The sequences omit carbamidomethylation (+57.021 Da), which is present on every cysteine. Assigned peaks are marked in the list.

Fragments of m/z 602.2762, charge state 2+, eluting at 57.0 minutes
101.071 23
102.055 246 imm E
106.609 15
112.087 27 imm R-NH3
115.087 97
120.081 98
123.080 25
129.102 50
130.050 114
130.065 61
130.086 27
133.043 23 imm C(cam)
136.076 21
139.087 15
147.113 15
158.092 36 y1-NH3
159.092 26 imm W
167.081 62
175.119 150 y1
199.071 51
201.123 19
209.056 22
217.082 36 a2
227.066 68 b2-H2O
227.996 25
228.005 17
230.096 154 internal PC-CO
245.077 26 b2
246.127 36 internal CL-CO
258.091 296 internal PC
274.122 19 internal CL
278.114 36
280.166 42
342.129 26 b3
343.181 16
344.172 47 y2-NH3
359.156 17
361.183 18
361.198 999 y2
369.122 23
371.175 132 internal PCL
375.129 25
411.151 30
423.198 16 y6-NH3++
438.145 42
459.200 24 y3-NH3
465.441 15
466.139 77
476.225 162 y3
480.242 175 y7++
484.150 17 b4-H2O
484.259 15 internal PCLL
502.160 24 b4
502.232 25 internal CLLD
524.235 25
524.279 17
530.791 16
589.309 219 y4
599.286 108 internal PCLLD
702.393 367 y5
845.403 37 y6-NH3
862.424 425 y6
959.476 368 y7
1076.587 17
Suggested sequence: [+27.9949]-SEPCLLDWR
Conf.: 0.85
Chemical formula: C52H78N14O17S
Protein: Leukemia inhibitory factor receptor (Lifr, P42703)
Location: 662-670
Taxon: Mus musculus

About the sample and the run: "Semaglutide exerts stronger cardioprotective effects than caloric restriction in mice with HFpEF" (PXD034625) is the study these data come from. Sample from Mus musculus. The protein sample was treated with trypsin for digestion. Fragmentation | HCD.